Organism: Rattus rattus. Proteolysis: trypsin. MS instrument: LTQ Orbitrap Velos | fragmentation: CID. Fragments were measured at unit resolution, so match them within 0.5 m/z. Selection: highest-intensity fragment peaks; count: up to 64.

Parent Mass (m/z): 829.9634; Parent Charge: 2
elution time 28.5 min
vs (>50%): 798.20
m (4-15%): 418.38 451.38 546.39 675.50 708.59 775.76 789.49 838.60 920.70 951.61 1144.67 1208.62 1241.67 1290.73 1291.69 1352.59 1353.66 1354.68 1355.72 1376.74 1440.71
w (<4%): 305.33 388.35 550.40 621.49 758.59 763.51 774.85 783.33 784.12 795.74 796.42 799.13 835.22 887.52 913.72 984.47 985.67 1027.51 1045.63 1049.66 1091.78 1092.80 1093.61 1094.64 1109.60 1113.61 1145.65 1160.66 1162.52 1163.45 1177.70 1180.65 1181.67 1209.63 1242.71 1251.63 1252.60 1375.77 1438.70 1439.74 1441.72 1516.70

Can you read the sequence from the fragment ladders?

The neutral mass calculated from the precursor m/z 829.9634 and charge 2+ is 1657.912 Da.

y series from the C-terminal end, starting value H2O + H+ (19.018):
y1 451.38: +432.36 = K(+304.21)
y2 550.40: +99.02 = V
y3 621.49: +71.09 = A
y4 708.59: +87.10 = S
y ion 1113.61: +405.02 = residues not identified by this step
y ion 1241.67: +128.06 = Q
MH+ - last y ion: 417.25 = L/I with the terminal +304.21

b series, read from the N-terminus, beginning at a proton (1.007):
b1 418.38: +417.37 = L/I with the terminal +304.21
b2 546.39: +128.01 = Q
b3 675.50: +129.11 = E
b5 951.61: +276.11 = maybe E + F, or E + M(+15.99), or L/I + Y; order not shown
b7 1109.60: +157.99 = maybe A + S, or G + T; order not shown
b8 1208.62: +99.02 = V
From the end of the b ladder to the whole peptide (MH+, less water): 432.29 = K(+304.21)

These singly charged ions give only part of the sequence: (itraq8)-LQE{276.11}SAVK(itraq8). L = Leu or Ile.

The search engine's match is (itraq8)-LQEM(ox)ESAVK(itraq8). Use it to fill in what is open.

276.11 Da is M(ox)E, whose residues add up to 276.078.
Calculated mass 1657.917 Da; observed 1657.912 Da.

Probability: 0.99
Fragment annotation: 418.38 b1; 451.38 y1; 546.39 b2; 550.40 y2; 621.49 y3; 675.50 b3; 708.59 y4; 951.61 b5; 1109.60 b7; 1113.61 y7; 1180.65 a8; 1208.62 b8; 1209.63 b8 13C; 1241.67 y8; 1242.71 y8 13C